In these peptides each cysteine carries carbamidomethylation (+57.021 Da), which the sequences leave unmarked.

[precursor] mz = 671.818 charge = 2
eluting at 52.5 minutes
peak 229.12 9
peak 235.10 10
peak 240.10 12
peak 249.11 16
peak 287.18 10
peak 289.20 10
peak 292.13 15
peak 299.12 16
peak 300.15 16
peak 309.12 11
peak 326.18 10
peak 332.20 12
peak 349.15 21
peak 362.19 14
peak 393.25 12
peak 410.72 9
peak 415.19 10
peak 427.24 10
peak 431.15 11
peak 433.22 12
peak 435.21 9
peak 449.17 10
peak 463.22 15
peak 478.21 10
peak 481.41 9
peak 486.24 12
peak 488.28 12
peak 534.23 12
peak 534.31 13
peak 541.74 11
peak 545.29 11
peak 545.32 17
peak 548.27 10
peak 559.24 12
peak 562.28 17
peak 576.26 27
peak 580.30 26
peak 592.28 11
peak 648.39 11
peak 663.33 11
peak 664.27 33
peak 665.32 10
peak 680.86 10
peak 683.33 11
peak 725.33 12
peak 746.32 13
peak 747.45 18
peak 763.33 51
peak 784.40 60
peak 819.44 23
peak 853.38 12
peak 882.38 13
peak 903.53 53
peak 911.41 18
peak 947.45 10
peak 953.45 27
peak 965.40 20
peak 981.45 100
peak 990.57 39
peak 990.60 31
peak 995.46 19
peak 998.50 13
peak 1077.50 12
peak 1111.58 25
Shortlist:
1) WEYQGVFAITE (confidence 65%)
2) none of these (confidence 35%)
Precursor neutral mass: 1341.621 Da
Explained peaks: 981.45 [b8+], 664.27 [b5+], 953.45 [a8+], 580.30 [y5+], 349.15 [internal YQG], 562.28 [y5-H2O+], 249.11 [y2+], 362.19 [y3+], 746.32 [b6-NH3+], 332.20 [internal FAI], 1077.50 [b9-NH3+]

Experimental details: The sample material stems from Caulobacter vibrioides NA1000. Conditions of this sample: strain: NA1000; medium: PYE. Proteins were digested with trypsin. Instrument = timsTOF Pro.